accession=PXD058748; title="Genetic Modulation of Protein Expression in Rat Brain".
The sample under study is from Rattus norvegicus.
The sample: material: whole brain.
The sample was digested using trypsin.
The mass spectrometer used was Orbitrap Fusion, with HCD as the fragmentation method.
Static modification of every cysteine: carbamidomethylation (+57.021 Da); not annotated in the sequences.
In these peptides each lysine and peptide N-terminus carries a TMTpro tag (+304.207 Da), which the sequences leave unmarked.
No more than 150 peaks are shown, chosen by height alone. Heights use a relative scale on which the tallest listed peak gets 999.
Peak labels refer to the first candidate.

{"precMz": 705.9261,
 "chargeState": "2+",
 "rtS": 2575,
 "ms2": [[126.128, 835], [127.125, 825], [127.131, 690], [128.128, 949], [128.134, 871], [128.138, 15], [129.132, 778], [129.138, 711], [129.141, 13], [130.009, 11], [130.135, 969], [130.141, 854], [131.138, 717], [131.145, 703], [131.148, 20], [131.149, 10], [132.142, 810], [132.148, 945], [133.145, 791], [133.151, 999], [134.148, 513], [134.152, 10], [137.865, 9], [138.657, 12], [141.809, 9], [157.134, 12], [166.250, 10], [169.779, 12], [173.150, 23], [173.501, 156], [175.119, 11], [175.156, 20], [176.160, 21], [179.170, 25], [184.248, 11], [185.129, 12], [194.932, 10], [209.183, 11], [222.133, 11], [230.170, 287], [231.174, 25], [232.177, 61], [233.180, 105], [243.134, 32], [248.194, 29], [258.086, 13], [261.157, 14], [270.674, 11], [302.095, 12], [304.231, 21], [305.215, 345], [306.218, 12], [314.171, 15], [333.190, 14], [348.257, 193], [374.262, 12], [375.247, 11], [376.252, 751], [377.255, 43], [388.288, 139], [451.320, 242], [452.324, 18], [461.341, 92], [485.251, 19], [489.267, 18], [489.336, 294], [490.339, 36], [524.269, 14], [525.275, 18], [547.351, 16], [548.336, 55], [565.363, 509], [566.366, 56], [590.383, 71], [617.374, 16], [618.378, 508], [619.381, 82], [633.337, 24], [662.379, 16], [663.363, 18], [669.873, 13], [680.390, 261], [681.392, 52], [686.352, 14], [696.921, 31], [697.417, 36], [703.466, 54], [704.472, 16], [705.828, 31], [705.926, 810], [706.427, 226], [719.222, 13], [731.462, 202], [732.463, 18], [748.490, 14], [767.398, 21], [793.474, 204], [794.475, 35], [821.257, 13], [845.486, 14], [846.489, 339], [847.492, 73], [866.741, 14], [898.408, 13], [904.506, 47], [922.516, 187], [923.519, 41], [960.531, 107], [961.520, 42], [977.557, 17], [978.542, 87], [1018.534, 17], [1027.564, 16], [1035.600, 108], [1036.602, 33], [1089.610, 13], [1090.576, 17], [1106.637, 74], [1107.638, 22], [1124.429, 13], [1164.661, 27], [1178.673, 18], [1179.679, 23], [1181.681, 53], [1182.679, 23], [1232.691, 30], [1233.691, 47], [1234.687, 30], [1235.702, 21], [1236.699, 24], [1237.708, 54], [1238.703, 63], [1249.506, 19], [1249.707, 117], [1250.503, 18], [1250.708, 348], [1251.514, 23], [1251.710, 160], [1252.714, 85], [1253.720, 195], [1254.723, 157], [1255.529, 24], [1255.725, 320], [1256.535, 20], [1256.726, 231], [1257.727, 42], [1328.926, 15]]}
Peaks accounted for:
451.320	y1
565.363	y2
680.390	y3
793.474	y4
922.516	y5
1035.600	y6
376.252	b1
489.336	b2
618.378	b3
731.462	b4
846.489	b5
960.531	b6
547.351	y2-H2O
548.336	y2-NH3
662.379	y3-H2O
663.363	y3-NH3
904.506	y5-H2O
348.257	a1
461.341	a2
590.383	a3
703.466	a4
696.921	parent-H2O 2+
697.417	parent-NH3 2+
705.926	parent 2+
243.134	IE internal
305.215	intact tag
126.128	reporter
127.125	reporter
127.131	reporter
128.128	reporter
128.134	reporter
128.138	reporter
129.132	reporter
129.138	reporter
129.141	reporter
130.135	reporter
130.141	reporter
131.138	reporter
131.145	reporter
131.148	reporter
131.149	reporter
132.142	reporter
132.148	reporter
133.145	reporter
133.151	reporter
134.148	reporter
134.152	reporter
306.218	intact tag 13C
377.255	b1 13C
452.324	y1 13C
490.339	b2 13C
566.366	y2 13C
619.381	b3 13C
681.392	y3 13C
704.472	a4 13C
706.427	parent 2+ 13C
732.463	b4 13C
794.475	y4 13C
847.492	b5 13C
923.519	y5 13C
1036.602	y6 13C
Peptide: AIEIDNK, 99%
Mods: only the fixed ones
Calculated monoisotopic mass: 1409.8375 Da
Mass error: +0.1 ppm
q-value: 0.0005
From protein: Mitochondrial import receptor subunit TOM70 (Tomm70, Q75Q39)
Position in protein: 539-545
Protein's organism: Rattus norvegicus